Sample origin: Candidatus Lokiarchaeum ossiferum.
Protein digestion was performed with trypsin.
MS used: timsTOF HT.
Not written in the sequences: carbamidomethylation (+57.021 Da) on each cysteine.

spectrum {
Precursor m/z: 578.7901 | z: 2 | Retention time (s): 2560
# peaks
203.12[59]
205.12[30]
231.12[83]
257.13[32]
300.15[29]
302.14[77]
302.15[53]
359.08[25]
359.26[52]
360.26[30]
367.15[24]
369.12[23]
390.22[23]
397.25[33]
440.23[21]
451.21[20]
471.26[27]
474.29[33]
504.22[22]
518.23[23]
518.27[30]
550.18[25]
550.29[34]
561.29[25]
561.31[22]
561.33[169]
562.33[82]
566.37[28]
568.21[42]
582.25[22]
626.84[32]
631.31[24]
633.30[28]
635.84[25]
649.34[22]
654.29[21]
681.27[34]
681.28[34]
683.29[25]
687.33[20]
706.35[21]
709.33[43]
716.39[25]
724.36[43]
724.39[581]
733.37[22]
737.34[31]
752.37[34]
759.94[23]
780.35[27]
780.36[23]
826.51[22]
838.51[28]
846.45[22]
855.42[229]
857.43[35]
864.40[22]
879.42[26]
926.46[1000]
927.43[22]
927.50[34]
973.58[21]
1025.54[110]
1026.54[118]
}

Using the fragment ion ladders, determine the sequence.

The precursor ion (m/z 578.7901, charge 2+) has a neutral mass of 1155.566 Da.

Beginning at water plus a proton (19.018), read the y ions from the C-terminus:
y(n) 359.26: +340.24 = a gap of unknown composition
y(n) 474.29: +115.03 = D
y(n) 561.33: +87.04 = S
y(n) 724.39: +163.06 = Y
y(n) 855.42: +131.03 = M
y(n) 926.46: +71.04 = A
y(n) 1025.54: +99.08 = V
Interval from the last y ion to the full peptide (MH+): 131.03 = M

b series, N-terminal end first, starting from the mass of a proton (1.007):
b2 231.12: +230.11 = a gap that fits M + V (order open)
b3 302.15: +71.03 = A
b(n) 683.29: +381.14 = a gap of unknown composition

These singly charged ions give only part of the sequence: MVAMYSD(340.24 Da).

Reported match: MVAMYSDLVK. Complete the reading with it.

340.24 = LVK (calculated 340.247)
Whole peptide: calculated 1155.567 Da, measured 1155.566.

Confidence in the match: 0.99
Annotation:
- 359.26: y3 +LVK
- 474.29: y4 +D
- 561.33: y5 +S
- 724.39: y6 +Y
- 855.42: y7 +M
- 926.46: y8 +A
- 1025.54: y9 +V
- 231.12: b2 +MV
- 302.15: b3 +A
- 683.29: b6 +MYS
- 203.12: a2
- 1026.54: y9+i